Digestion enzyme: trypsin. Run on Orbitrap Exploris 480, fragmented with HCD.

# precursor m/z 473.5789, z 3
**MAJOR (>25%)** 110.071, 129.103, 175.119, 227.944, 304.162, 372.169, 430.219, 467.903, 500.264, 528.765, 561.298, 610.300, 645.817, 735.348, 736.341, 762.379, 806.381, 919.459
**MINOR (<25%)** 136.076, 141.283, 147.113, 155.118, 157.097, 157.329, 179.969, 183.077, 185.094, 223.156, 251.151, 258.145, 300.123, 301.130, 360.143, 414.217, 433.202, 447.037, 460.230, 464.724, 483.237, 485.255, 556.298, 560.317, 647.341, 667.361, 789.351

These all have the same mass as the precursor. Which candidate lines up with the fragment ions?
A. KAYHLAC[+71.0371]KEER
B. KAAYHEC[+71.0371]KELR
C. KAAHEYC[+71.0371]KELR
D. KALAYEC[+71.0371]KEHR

A, sequence KAYHLAC[+71.0371]KEER. b and y ions matched in the spectrum: 12 for A, 3 for B, 3 for C and 3 for D.

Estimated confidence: probable, 90%
Peak assignments:
* 110.071 = imm. H
* 136.076 = imm. Y
* 175.119 = y1+
* 223.156 = int(HL-CO)
* 251.151 = int(HL)
* 258.145 = int(KE)
* 301.130 = int(YH)
* 304.162 = y2+
* 372.169 = int(AYH)
* 414.217 = int(YHL)
* 433.202 = y3+
* 460.230 = y7++
* 467.903 = p-NH3+++
* 483.237 = b4-NH3+
* 485.255 = b8-NH3++
* 500.264 = b4+
* 528.765 = y8++
* 561.298 = y4+
* 610.300 = y9++
* 645.817 = y10++
* 667.361 = b6-NH3+
* 735.348 = y5+
* 789.351 = y6-NH3+
* 806.381 = y6+
* 919.459 = y7+